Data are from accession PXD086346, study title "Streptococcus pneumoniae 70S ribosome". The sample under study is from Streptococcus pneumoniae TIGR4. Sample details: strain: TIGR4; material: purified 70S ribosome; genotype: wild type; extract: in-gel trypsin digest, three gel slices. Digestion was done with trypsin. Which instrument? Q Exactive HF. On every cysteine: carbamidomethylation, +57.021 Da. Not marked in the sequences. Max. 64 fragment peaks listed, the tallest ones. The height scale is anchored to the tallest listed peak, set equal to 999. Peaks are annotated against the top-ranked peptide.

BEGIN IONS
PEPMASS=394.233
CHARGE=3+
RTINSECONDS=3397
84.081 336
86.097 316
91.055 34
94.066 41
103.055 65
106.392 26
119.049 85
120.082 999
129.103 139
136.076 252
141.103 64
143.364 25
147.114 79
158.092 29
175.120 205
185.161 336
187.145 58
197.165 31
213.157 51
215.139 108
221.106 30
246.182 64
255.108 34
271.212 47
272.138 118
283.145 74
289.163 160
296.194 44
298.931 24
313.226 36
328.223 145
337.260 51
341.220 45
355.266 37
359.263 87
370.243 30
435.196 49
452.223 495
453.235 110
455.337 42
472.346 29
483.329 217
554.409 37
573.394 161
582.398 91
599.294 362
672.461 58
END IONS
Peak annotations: 175.120 is y1 +R, 289.163 is y2 +N, 452.223 is y3 +Y, 599.294 is y4 +F, 355.266 is b3 +KLI, 483.329 is b5 +AG, 582.398 is b6 +V, 158.092 is y1-NH3, 272.138 is y2-NH3, 435.196 is y3-NH3, 337.260 is b3-H2O, 455.337 is a5, 341.220 is internal-IAGV, 84.081 is immonium K-NH3, 86.097 is immonium L/I, 120.082 is immonium F, 136.076 is immonium Y
Interpretation: KLIAGVFYNR, probability 99%
PTMs: none
Theoretical neutral mass: 1179.6764 Da
Bond coverage: 6 of 9
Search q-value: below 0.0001
Protein match: Endolytic murein transglycosylase (mltG, Q8CYJ8)
Taxon: Streptococcus pneumoniae
Precursor neutral mass: 1179.677 Da
Residues the ladder does not order: K1-I3, A4-G5